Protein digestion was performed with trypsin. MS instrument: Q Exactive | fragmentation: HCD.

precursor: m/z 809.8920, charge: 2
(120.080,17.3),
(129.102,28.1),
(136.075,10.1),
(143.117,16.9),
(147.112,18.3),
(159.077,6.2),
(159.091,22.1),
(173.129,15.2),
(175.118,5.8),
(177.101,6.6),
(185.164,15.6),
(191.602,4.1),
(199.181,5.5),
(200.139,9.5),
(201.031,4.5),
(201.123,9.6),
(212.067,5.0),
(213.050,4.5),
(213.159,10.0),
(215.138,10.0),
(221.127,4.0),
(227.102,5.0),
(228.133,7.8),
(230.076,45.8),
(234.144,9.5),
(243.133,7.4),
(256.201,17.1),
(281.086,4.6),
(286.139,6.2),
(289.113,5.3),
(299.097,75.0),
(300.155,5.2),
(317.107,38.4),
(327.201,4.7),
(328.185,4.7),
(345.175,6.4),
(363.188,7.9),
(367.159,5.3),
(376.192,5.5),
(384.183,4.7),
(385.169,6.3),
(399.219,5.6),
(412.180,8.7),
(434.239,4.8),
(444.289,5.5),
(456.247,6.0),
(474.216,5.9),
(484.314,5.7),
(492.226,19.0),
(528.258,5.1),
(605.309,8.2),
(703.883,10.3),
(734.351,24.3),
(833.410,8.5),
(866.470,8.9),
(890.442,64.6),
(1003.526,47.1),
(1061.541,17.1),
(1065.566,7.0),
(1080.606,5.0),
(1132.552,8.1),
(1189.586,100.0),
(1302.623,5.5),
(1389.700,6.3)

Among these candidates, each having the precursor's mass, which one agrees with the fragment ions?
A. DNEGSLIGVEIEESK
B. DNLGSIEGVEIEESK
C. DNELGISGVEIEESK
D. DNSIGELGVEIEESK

The answer is D. For the b and y ions, the match counts are 11 for A, 11 for B, 10 for C and 14 for D.

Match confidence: confident, 99%
Interpreted peaks: 129.102 = y1-H2O, 147.112 = y1, 173.129 = int SI-CO, 201.123 = int SI, 212.067 = b2-H2O, 213.050 = b2-NH3, 215.138 = int EL-CO, 230.076 = b2, 234.144 = y2, 243.133 = int EL, 286.139 = int GVE, 289.113 = a3, 299.097 = b3-H2O, 300.155 = int IGE, 317.107 = b3, 345.175 = y3-H2O, 363.188 = y3, 399.219 = int ELGV, 412.180 = b4-H2O, 474.216 = y4-H2O, 492.226 = y4, 605.309 = y5, 734.351 = y6, 833.410 = y7, 890.442 = y8, 1003.526 = y9, 1132.552 = y10, 1189.586 = y11, 1389.700 = y13